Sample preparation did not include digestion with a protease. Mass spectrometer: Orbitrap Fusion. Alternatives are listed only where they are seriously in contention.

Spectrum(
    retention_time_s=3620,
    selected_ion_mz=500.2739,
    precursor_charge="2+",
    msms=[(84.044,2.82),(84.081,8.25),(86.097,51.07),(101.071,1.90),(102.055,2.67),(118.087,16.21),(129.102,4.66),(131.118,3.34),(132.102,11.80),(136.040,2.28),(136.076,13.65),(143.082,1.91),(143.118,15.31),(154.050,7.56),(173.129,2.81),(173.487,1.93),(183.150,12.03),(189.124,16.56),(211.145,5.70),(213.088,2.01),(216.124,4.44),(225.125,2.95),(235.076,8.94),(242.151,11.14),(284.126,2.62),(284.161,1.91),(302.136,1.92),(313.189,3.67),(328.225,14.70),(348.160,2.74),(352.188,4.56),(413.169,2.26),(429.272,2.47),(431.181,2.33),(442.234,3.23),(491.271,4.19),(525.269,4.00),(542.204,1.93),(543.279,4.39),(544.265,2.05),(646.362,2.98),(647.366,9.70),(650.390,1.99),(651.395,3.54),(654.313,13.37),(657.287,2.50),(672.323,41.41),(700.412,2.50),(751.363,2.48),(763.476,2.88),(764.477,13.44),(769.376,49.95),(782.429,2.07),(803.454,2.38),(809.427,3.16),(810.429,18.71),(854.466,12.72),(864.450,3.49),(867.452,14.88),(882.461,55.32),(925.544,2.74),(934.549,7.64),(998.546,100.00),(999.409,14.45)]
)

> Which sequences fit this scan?
LQAETEPIV (prob. 99%)

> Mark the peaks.
84.044 [imm. E-H2O], 86.097 [imm. L/I], 101.071 [imm. Q], 102.055 [imm. E], 118.087 [y1+], 183.150 [int. PI-CO], 211.145 [int. PI], 225.125 [b2-NH3+], 242.151 [b2+], 284.126 [int. AET-H2O], 302.136 [int. AET], 313.189 [b3+], 328.225 [y3+], 431.181 [int. AETE], 442.234 [b4+], 491.271 [prec-H2O++], 525.269 [b5-H2O+], 543.279 [b5+], 654.313 [b6-H2O+], 672.323 [b6+], 751.363 [b7-H2O+], 769.376 [b7+], 854.466 [a8+], 864.450 [b8-H2O+], 882.461 [b8+]

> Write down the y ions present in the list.
y1 and y3.